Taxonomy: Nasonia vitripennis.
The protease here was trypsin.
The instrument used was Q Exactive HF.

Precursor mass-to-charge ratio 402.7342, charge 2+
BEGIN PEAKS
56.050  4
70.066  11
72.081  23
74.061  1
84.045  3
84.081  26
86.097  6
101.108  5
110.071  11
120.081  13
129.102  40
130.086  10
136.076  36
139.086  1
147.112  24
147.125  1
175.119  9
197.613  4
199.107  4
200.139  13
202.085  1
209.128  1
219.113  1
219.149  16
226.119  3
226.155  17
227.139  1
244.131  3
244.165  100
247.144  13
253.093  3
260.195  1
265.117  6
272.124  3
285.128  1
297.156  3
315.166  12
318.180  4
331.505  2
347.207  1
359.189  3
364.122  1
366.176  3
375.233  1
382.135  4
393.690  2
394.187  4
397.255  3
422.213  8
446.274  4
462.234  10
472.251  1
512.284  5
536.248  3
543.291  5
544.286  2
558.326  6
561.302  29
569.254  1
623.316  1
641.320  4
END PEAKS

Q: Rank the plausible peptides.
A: VFAKDPK
Posterior probability: 99%

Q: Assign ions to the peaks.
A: 244.17: y2 | 129.10: y1-H2O | 561.30: b5 | 84.08: immonium K-NH3 | 147.11: y1 | 72.08: immonium V | 226.16: y2-H2O | 219.15: a2 | 120.08: immonium F | 200.14: internal-AK | 247.14: b2 | 315.17: internal-AKD | 70.07: immonium P | 130.09: y1-NH3 | 462.23: internal-FAKD | 558.33: y5 | 101.11: immonium K | 543.29: b5-H2O | 446.27: b4 | 318.18: b3 | 359.19: y3 | 347.21: internal-FAK | 227.14: y2-NH3 | 219.11: internal-FA